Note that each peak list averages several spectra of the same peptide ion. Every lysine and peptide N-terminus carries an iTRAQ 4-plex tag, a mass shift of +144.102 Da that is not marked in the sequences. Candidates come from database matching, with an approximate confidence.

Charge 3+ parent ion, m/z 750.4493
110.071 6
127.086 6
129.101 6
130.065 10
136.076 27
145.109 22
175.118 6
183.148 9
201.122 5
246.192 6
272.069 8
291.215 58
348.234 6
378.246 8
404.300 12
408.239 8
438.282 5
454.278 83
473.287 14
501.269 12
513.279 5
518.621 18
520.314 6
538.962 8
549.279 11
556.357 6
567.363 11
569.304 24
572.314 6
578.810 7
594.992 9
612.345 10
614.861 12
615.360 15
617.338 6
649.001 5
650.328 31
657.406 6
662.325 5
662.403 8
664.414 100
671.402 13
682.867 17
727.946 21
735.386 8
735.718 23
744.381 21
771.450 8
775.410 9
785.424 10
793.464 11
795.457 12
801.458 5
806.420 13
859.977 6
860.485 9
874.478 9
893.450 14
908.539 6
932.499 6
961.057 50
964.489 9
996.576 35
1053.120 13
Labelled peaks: Y immonium at 136.076, whole tag at 145.109, LS internal at 201.122, y(1) at 291.215, y(2) at 454.278, b(7)++ at 473.287, y(3) at 567.363, b(10)++ at 614.861, b(10)++ M+1 at 615.360, PYLSR internal at 617.338, b(11)-H2O++ at 662.403, y(4) at 664.414, b(11)++ at 671.402, b(12)++ at 727.946, b(6)-H2O at 771.450, b(13)++ at 793.464, y(5) at 795.457, y(6) at 908.539, y(15)++ at 961.057, y(16)++ at 996.576
Peptide call: IAPYLSRPVSILMPIYK (confidence 0.99)
Modifications: only the fixed ones | Chemical formula: C102[13C]6H177N23[15N]2O24S | Residues the ladder does not order: P3-R7, P8-S10

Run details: Species sampled: Plasmodium falciparum. Fragment ions were generated by HCD.